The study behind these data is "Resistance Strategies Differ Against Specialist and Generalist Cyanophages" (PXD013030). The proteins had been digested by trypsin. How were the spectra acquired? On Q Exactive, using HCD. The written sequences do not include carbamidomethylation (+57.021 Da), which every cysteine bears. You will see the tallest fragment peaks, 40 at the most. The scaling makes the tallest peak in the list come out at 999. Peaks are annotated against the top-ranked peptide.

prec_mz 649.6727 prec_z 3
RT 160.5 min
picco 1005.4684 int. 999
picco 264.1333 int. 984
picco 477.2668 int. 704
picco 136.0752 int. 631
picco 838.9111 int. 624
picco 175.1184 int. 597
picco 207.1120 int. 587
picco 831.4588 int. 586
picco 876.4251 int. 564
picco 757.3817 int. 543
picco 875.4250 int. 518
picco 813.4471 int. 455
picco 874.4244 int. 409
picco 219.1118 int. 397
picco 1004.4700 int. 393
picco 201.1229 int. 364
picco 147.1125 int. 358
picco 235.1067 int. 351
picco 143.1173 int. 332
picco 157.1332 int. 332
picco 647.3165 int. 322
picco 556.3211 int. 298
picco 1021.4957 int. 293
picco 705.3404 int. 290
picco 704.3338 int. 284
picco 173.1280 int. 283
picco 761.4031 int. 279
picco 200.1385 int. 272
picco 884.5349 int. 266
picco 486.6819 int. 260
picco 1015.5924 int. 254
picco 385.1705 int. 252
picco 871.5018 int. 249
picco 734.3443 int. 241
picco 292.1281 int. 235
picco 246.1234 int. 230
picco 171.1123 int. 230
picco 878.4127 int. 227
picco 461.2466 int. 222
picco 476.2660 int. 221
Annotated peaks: none
Candidate peptides: unknown
Observed mass: 1945.996 Da